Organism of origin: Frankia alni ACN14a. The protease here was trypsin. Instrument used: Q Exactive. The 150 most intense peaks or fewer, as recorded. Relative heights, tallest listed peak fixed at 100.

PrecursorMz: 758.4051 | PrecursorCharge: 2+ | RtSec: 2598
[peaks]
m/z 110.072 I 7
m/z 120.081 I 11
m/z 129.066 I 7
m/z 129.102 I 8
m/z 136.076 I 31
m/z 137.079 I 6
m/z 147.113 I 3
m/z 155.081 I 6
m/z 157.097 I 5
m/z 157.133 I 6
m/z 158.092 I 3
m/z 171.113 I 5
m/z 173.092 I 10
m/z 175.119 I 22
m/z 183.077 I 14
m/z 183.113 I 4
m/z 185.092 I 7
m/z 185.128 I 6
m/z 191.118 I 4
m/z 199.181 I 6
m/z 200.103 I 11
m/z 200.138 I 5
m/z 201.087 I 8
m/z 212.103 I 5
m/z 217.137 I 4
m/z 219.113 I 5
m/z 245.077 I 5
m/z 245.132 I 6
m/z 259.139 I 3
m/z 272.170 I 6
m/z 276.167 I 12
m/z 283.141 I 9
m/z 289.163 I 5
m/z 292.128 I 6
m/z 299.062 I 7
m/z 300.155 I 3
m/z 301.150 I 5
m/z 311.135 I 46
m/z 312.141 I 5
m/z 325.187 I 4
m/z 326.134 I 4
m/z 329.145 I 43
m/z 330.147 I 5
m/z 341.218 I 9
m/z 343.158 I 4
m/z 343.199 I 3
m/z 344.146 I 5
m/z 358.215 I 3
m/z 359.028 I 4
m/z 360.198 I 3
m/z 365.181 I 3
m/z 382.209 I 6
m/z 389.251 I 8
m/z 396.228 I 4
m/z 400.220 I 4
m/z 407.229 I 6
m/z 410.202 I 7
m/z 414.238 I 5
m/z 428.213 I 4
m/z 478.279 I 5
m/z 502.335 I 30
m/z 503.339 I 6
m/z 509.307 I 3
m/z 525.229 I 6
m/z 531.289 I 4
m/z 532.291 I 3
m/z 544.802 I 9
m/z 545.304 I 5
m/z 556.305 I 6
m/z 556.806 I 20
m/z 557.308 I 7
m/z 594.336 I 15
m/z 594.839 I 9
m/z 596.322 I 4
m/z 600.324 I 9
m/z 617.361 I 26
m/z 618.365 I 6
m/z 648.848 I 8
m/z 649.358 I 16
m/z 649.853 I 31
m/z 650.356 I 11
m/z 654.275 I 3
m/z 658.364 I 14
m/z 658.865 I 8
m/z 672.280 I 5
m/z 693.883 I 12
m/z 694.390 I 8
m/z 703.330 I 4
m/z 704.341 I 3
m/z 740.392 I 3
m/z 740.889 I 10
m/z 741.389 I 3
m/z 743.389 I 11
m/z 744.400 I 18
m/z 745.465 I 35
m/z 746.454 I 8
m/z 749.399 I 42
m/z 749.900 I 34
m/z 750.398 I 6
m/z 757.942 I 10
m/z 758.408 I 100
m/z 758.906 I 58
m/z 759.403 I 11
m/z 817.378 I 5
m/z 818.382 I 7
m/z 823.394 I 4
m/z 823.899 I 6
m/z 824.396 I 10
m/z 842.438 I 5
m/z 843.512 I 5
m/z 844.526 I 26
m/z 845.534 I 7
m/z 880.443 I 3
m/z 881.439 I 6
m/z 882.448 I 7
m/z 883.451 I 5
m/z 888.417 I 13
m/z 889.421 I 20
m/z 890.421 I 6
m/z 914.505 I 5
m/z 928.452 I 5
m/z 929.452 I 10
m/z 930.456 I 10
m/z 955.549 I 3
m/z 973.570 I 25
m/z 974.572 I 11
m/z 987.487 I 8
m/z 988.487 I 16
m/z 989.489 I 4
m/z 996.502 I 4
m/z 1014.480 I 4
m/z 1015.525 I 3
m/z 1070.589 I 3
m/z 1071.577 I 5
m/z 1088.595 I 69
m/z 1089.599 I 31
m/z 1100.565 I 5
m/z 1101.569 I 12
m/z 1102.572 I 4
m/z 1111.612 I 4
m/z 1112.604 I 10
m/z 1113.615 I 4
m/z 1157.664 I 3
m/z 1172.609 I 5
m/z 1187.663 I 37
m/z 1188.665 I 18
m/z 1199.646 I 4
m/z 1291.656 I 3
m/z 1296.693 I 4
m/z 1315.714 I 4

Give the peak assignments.
  175.119 y1 +R
  276.167 y2 +T
  389.251 y3 +I
  502.335 y4 +L
  617.361 y5 +D
  844.526 y7 +VK
  973.570 y8 +E
  1088.595 y9 +D
  544.802 y9(2+)
  1187.663 y10 +V
  594.336 y10(2+)
  1315.714 y11 +Q
  658.364 y11(2+)
  693.883 y12(2+) +A
  201.087 b2 +EA
  329.145 b3 +Q
  428.213 b4 +V
  672.280 b6 +DE
  1014.480 b9 +VKD
  158.092 y1-NH3
  259.139 y2-NH3
  955.549 y8-H2O
  478.279 y8-H2O(2+)
  1070.589 y9-H2O
  1071.577 y9-NH3
  649.358 y11-H2O(2+)
  649.853 y11-NH3(2+)
  183.077 b2-H2O
  311.135 b3-H2O
  410.202 b4-H2O
  525.229 b5-H2O
  654.275 b6-H2O
  881.439 b8-H2O
  173.092 a2
  301.150 a3
  400.220 a4
  749.399 prec-H2O(2+)
  758.408 prec(2+)
  200.103 int(AQ)
  245.077 int(DE)
  326.134 int(VDE-H2O)
  343.199 int(VKD)
  344.146 int(VDE)
  312.141 b3-H2O M+1
  330.147 b3 M+1
  503.339 y4 M+1
  545.304 y9(2+) M+1
  594.839 y10(2+) M+1
  618.365 y5 M+1
  650.356 y11-NH3(2+) M+1
  658.865 y11(2+) M+1
  694.390 y12(2+) M+1
  749.900 prec-H2O(2+) M+1
  750.398 prec-H2O(2+) M+2
  758.906 prec(2+) M+1
  759.403 prec(2+) M+2
  845.534 y7 M+1
  974.572 y8 M+1
  1089.599 y9 M+1
  1188.665 y10 M+1

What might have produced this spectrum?
EAQVDEVKDLITR
Reliability: 0.99

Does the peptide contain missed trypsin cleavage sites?
1, on the C-terminal side of K8.

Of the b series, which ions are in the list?
b2, b3, b4, b6 and b9.

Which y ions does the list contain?
y1, y2, y3, y4, y5, y7, y8, y9, y10, y11 and y12.